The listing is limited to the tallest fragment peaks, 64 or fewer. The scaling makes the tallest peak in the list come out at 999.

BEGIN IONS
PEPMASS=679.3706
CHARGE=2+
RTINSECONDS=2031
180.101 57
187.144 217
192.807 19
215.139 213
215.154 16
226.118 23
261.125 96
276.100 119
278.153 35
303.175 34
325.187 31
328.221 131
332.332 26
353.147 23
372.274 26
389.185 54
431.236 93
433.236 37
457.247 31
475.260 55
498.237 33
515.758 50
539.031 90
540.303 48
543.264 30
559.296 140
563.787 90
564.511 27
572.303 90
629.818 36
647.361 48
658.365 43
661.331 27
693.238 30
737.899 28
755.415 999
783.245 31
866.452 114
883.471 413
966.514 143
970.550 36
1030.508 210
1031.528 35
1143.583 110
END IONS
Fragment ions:
y2: 303.175
y3: 431.236
y4: 559.296
y5: 658.365
y6: 755.415
y7: 883.471
y8: 1030.508
y8++: 515.758
y9: 1143.583
y9++: 572.303
b2: 215.139
b3: 328.221
b4: 475.260
y7-NH3: 866.452
y8-CH4SO: 966.514
y9-CH4SO++: 540.303
y9-NH3++: 563.787
b4-H2O: 457.247
a2: 187.144
internal-QP: 226.118
internal-LM[+15.9949]: 261.125
internal-M[+15.9949]Q: 276.100
internal-QPV: 325.187
internal-LM[+15.9949]Q: 389.185
Leading candidate: TLLM[+15.9949]QPVQQQR
Est. probability: 0.99
Mods: oxidation on M4
Formula: C57H100N18O18S
Intensity explained: 84%
Protein: Platelet-activating factor receptor (PTAFR, P25105)
Residues: 212-222

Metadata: The sample material stems from Homo sapiens. Conditions of this sample: material: exosomes (extracellular vesicles) from AML blasts; clinical group: acute myeloid leukemia; method: LC-MS/MS, Q Exactive. The digesting enzyme was trypsin. Precursor fragmentation: HCD.